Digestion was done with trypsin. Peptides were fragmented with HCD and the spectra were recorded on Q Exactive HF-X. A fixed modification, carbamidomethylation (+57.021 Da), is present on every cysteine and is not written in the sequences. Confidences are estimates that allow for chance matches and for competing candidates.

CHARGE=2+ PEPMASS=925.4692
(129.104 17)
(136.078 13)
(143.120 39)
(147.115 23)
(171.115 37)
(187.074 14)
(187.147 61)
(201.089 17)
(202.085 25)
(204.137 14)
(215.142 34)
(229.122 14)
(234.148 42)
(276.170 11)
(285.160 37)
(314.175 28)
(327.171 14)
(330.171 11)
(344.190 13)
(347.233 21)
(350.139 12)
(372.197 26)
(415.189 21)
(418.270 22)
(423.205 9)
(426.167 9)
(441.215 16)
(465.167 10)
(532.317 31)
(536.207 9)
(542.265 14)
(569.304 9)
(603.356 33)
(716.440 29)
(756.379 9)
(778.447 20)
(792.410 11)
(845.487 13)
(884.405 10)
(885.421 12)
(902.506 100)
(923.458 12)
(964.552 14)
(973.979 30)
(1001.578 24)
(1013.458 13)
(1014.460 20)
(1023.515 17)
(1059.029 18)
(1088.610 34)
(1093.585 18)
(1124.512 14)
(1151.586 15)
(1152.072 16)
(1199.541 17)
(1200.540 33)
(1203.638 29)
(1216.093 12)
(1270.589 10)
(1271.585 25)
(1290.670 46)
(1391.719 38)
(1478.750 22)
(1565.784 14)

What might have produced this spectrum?
AVNSSTSDSVGELANALSK, probability 99%

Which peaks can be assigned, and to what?
129.104 [y1-H2O+], 143.120 [a2+], 147.115 [y1+], 171.115 [b2+], 202.085 [int NS], 234.148 [y2+], 285.160 [b3+], 314.175 [int ELA], 347.233 [y3+], 372.197 [b4+], 418.270 [y4+], 441.215 [b5-H2O+], 532.317 [y5+], 542.265 [b6-H2O+], 603.356 [y6+], 716.440 [y7+], 845.487 [y8+], 902.506 [y9+], 1001.578 [y10+], 1088.610 [y11+], 1203.638 [y12+], 1290.670 [y13+], 1391.719 [y14+], 1478.750 [y15+], 1565.784 [y16+]
Looks chimeric with: ADIDYAWEEADTTYGK (2+), giving 187.074 [b2+], 204.137 [y2+], 415.189 [b4+], 569.304 [y5+], 1013.458 [y9+], 1199.541 [y10+]